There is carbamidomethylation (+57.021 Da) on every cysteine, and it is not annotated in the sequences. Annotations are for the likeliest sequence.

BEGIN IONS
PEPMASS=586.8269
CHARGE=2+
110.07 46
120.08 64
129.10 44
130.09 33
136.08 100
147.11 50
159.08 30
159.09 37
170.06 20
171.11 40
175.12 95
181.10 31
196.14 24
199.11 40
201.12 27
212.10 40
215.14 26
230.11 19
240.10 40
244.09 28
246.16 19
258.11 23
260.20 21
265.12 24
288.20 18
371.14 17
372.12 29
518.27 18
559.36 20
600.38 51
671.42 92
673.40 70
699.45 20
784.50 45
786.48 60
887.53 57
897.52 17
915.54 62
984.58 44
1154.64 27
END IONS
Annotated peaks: 175.12 y1; 288.20 y2; 600.38 y5; 671.42 y6; 784.50 y7; 915.54 y8; 258.11 b2; 240.10 b2-H2O; 371.14 b3-H2O; 372.12 b3-NH3; 230.11 a2
Rank 1: QEMLAAQLLR (99%)
Chemical formula: C50H89N15O15S
Mass error: +0.8 ppm
Matched intensity: 31%
Bonds covered: 6 of 9

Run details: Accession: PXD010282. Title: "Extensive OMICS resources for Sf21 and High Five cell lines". The study's record names Spodoptera frugiperda and Trichoplusia ni. Sample conditions: strain: Sf21; material: cells; extract: tryptic peptides, high pH reversed-phase prefractionated; method: MaxQuant Andromeda peak list, HCD FTMS. The digest was prepared with trypsin. Fragment peaks have been charge-reduced to 1+ wherever their charge could be determined.